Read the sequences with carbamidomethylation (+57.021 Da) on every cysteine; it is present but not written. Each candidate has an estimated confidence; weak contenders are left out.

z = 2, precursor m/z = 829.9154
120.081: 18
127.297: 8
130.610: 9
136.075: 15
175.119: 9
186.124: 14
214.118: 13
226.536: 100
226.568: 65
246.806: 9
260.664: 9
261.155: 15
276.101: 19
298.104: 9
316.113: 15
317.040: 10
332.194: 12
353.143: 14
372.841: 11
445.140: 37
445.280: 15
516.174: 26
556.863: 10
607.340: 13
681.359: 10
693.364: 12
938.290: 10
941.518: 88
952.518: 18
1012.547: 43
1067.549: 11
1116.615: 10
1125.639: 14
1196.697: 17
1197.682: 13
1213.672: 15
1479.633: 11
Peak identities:
y3 +GGK	261.155
y4 +A	332.194
y5 +L	445.280
y9	941.518
y10 +A	1012.547
y11 +L	1125.639
y12 +A	1196.697
b3 +EEG	316.113
y2-H2O	186.124
b3-H2O	298.104
b4-H2O	445.140
b5-H2O	516.174
internal GM[Oxidation]A	276.101
Best hit: EEGM[Oxidation]ALAPWNVLAGGK (99%)
Calculated monoisotopic mass: 1657.8134 Da
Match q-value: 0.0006
Protein: NADP-dependent oxidoreductase domain-containing protein (FOMPIDRAFT_1023018, S8EAD7)
Position in protein: 227-242
Precursor neutral mass: 1657.816 Da
Order not fixed by the main ion series: E1-G3, P8-V11, G14-K16

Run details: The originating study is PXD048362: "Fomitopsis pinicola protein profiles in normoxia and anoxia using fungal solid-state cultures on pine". The sample is from Fomitopsis pinicola. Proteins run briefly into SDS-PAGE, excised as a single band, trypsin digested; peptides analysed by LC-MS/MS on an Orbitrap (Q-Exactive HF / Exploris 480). Digestion of the proteins employed trypsin. The spectra were recorded on Orbitrap Exploris 480.